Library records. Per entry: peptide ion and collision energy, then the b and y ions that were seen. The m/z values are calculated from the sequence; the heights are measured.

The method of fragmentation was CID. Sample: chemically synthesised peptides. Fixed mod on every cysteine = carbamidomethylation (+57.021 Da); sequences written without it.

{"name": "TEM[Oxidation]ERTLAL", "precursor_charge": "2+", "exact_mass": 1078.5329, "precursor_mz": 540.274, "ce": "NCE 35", "mass": [203.139,231.098,316.223,378.133,382.666,417.271,425.229,439.208,474.726,489.750,507.176,573.372,663.277,702.414,764.324,849.450,877.408,948.445], "RelativeIntensity": [22,8,1,1,2,3,17,15,100,2,2,5,9,7,6,25,47,16], "ann": ["y2","b2","y3","b3","b6 2+","y4","y7 2+","b7 2+","b8 2+","y8 2+","b4","y5","b5","y6","b6","y7","b7","b8"]}

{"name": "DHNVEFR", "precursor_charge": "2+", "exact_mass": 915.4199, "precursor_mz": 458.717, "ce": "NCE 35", "mass": [175.119,253.093,322.187,367.136,401.204,451.230,466.204,550.298,595.247,664.341,742.315], "RelativeIntensity": [2,70,70,16,72,25,7,30,42,100,3], "ann": ["y1","b2","y2","b3","y6 2+","y3","b4","y4","b5","y5","b6"]}

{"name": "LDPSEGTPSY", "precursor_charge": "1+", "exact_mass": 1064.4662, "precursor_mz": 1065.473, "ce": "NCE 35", "mass": [366.166,467.214,524.235,542.246,599.267,653.278,700.315,797.368,837.362,884.400], "RelativeIntensity": [7,3,4,4,3,3,100,2,77,10], "ann": ["y3","y4","y5","b5","b6","y6","b7","b8","y8","b9"]}

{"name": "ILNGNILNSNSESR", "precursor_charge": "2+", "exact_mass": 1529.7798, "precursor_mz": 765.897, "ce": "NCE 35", "mass": [262.151,341.218,391.194,398.240,478.226,512.283,592.269,595.792,625.367,652.813,679.301,709.355,738.451,793.344,852.494,906.428,939.526,1019.512,1053.569,1133.555,1140.601,1190.576,1269.643,1304.619,1356.675], "RelativeIntensity": [5,4,5,2,23,11,21,2,26,56,37,18,16,67,9,100,5,28,4,19,4,14,5,12,4], "ann": ["y2","b3","y3","b4","y4","b5","y5","y11 2+","b6","y12 2+","y6","y13 2+","b7","y7","b8","y8","b9","y9","b10","y10","b11","y11","b12","y12","b13"]}

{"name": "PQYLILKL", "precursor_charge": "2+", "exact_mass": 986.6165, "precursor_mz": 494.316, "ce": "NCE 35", "mass": [226.119,260.197,373.281,389.182,428.768,445.789,486.365,502.266,599.449,615.350,728.434,762.512,856.529,890.571], "RelativeIntensity": [51,31,24,24,46,1,100,20,16,45,87,85,22,9], "ann": ["b2","y2","y3","b3","b7 2+","y7 2+","y4","b4","y5","b5","b6","y6","b7","y7"]}

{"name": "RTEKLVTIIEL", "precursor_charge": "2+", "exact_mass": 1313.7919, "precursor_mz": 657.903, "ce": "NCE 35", "mass": [258.156,261.145,314.692,364.227,374.229,387.199,414.751,464.808,471.293,487.313,515.294,527.835,529.329,579.853,588.360,592.356,628.378,687.429,727.446,800.513,828.494,928.608,941.578,1054.662,1158.698,1183.704], "RelativeIntensity": [2,6,2,4,15,10,7,5,35,5,19,45,4,3,10,100,26,2,69,4,22,3,87,52,2,2], "ann": ["b2","y2","b5 2+","b6 2+","y3","b3","b7 2+","y8 2+","b8 2+","y4","b4","b9 2+","y9 2+","y10 2+","y5","b10 2+","b5","y6","b6","y7","b7","y8","b8","b9","y10","b10"]}

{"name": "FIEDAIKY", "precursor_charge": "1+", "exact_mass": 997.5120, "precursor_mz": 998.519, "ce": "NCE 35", "mass": [310.176,390.202,423.260,494.297,505.229,576.266,609.324,689.350,738.367,817.445,851.451], "RelativeIntensity": [12,11,11,12,21,100,19,82,13,37,1], "ann": ["y2","b3","y3","y4","b4","b5","y5","b6","y6","b7","y7"]}

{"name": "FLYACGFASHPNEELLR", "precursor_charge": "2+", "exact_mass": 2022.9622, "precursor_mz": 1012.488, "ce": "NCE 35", "mass": [401.287,424.223,495.260,504.267,530.330,583.302,655.291,656.836,659.372,685.347,712.312,765.362,773.415,800.880,859.381,870.468,882.412,930.418,938.954,1007.527,1017.450,1094.559,1154.509,1165.596,1251.562,1312.664,1365.604,1369.686,1494.647,1529.717,1600.754,1623.690,1736.774,1763.817,1849.858], "RelativeIntensity": [3,2,1,1,6,2,2,3,3,2,2,13,7,18,3,100,32,6,2,3,1,34,33,29,1,8,2,19,4,8,4,3,2,2,5], "ann": ["y3","b3","b4","y8 2+","y4","y10 2+","b5","y11 2+","y5","y12 2+","b6","y13 2+","y6","y14 2+","b7","y7","y15 2+","b8","y16 2+","y8","b9","y9","b10","y10","b11","y11","b12","y12","b13","y13","y14","b14","b15","y15","b16"]}

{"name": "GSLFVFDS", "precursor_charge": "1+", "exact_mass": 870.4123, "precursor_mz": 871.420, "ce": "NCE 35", "mass": [368.145,405.213,467.214,504.282,614.282,651.350,727.366,766.377,814.398], "RelativeIntensity": [2,9,8,66,11,75,9,100,2], "ann": ["y3","b4","y4","b5","y5","b6","y6","b7","y7"]}

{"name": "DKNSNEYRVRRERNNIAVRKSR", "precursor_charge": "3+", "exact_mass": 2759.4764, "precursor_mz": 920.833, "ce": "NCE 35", "mass": [529.315,559.247,607.365,631.815,645.415,671.887,709.866,749.937,774.387,827.988,829.537,851.353,852.438,877.522,909.459,943.580,1007.454,1037.104,1057.623,1101.626,1106.522,1213.724,1259.185,1262.624,1293.690,1418.725], "RelativeIntensity": [2,4,1,4,1,10,23,6,5,11,5,6,7,5,100,5,4,5,5,2,2,1,2,5,5,13], "ann": ["y9 2+","b5","y10 2+","b10 2+","y5","y11 2+","b11 2+","y12 2+","b12 2+","y13 2+","y7","b7","b13 2+","y14 2+","b14 2+","y8","b8","y16 2+","y9","y17 2+","b9","y10","y20 2+","b10","b21 2+","b11"]}

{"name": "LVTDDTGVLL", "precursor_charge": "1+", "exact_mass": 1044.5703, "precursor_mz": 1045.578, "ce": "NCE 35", "mass": [429.234,502.324,544.261,617.350,645.309,702.330,732.377,801.399,833.425,914.483,932.494], "RelativeIntensity": [1,2,4,1,4,15,2,85,5,100,4], "ann": ["b4","y5","b5","y6","b6","b7","y7","b8","y8","b9","y9"]}